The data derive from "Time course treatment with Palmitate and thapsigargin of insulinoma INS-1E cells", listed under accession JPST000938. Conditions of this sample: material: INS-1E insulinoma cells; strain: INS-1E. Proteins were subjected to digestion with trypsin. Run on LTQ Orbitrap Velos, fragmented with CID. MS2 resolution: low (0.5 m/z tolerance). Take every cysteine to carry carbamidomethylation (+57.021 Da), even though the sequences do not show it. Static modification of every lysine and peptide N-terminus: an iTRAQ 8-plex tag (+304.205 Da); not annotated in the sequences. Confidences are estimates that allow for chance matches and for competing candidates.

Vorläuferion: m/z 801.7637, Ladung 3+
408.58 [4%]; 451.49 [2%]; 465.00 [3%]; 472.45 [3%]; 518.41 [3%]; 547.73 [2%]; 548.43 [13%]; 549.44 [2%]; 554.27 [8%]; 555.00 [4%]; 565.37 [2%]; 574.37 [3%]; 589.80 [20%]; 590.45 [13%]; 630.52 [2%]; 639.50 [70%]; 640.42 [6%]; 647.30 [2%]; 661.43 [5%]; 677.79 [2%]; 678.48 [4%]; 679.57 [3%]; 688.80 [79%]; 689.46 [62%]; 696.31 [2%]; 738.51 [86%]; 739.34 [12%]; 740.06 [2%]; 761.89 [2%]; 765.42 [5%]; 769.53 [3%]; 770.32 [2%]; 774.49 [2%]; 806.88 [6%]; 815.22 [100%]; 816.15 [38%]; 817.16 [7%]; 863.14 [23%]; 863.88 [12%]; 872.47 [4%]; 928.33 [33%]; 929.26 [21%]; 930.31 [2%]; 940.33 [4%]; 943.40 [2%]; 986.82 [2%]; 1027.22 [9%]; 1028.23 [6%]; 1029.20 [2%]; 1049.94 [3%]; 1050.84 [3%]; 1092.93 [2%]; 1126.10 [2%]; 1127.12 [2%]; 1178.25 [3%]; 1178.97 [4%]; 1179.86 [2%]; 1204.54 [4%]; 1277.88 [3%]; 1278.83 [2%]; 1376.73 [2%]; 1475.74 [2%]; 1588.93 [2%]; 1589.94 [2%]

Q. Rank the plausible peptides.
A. IYDPQEGAVVVLPAESQQR (0.99)

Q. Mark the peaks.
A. 554.27 [b7 2+] | 589.80 [b8 2+] | 639.50 [b9 2+] | 647.30 [y5] | 688.80 [b10 2+] | 696.31 [b3] | 738.51 [b11 2+] | 815.22 [y7] | 816.15 [y7 M+1] | 928.33 [y8] | 929.26 [y8 M+1] | 986.82 [b16 2+] | 1027.22 [y9] | 1028.23 [y9 M+1] | 1050.84 [b17 2+] | 1376.73 [b10] | 1475.74 [b11] | 1588.93 [b12] | 1589.94 [b12 M+1]

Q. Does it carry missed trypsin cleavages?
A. No, none.